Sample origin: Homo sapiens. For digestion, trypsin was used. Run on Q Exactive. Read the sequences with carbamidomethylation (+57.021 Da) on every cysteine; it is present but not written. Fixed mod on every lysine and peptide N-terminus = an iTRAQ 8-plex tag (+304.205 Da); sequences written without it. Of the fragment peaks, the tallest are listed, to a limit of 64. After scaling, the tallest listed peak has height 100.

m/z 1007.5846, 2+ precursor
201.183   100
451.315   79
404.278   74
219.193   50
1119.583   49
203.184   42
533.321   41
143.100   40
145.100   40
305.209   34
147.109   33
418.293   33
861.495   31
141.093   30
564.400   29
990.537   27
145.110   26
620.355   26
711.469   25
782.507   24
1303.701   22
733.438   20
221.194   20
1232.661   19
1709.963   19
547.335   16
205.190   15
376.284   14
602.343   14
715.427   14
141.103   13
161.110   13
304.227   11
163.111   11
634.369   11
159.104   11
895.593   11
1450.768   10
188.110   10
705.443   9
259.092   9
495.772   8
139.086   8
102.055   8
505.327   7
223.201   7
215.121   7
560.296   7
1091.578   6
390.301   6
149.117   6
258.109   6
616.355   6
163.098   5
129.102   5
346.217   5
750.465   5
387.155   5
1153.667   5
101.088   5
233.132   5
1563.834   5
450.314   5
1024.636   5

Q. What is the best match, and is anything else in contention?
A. VESLQEEIAFLK
Reliability: almost certain

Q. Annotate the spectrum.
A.
451.315  y1
564.400  y2
711.469  y3
782.507  y4
895.593  y5
1024.636  y6
1153.667  y7
404.278  b1
533.321  b2
620.355  b3
733.438  b4
861.495  b5
990.537  b6
1119.583  b7
1232.661  b8
1303.701  b9
1450.768  b10
1563.834  b11
602.343  b3-H2O
715.427  b4-H2O
376.284  a1
505.327  a2
705.443  a4
1091.578  a7
258.109  QE internal
259.092  EE internal
102.055  E immonium
305.209  whole tag